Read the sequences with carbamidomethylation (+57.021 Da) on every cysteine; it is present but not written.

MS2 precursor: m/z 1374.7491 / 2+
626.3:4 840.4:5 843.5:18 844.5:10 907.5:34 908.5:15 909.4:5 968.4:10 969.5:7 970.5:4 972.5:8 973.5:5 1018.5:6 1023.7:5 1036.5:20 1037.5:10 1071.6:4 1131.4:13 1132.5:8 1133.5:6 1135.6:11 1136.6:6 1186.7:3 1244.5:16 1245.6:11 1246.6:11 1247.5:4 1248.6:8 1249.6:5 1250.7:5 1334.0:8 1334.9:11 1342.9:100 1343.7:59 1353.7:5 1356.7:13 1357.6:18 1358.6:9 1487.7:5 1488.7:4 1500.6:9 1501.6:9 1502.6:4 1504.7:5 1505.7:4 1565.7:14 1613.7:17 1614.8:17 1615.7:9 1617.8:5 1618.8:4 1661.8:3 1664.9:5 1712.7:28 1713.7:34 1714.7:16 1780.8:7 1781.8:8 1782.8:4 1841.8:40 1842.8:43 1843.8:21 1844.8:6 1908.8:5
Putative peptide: TFEIIVHQYIQQLVEPALSM(+15.99)LQK(+4.03)
Match confidence: 99%
Modifications: oxidation on M20 and a SILAC label on K23 | Chemical formula: C126H198[2H]4N30O36S | Theoretical neutral mass: 2747.4870 Da | Precursor error: -1.2 ppm | Share of listed intensity explained: 54% | Species: Homo sapiens | Precursor neutral mass: 2747.484 Da | Order not fixed by the main ion series: T1-F2, E3-V6, P16-L18, S19-K23
Labelled peaks:
626.3: y5
907.5: y8
1036.5: y9
1135.6: y10
1248.6: y11
1504.7: y13
1617.8: y14
1780.8: y15
1908.8: y16
1023.7: y17^2+
1250.7: y21^2+
840.4: b7
968.4: b8
1131.4: b9
1244.5: b10
1500.6: b12
1613.7: b13
1712.7: b14
1841.8: b15
1018.5: y9-H2O
1487.7: y13-NH3
908.5: y8 isotope
969.5: b8 isotope
1037.5: y9 isotope
1132.5: b9 isotope
1136.6: y10 isotope
1245.6: b10 isotope
1249.6: y11 isotope
1488.7: y13-NH3 isotope
1501.6: b12 isotope
1505.7: y13 isotope
1614.8: b13 isotope
1618.8: y14 isotope
1713.7: b14 isotope
1781.8: y15 isotope
1842.8: b15 isotope

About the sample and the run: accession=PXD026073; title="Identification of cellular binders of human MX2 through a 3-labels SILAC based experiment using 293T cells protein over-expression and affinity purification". Organism of origin: Homo sapiens. Conditions of this sample: strain: 293T; material: cell lysate; extract: streptavidin affinity purification. The peptides result from digestion with trypsin. Analysis was carried out on LTQ Orbitrap Velos. Fragment m/z values are accurate only to about 0.5.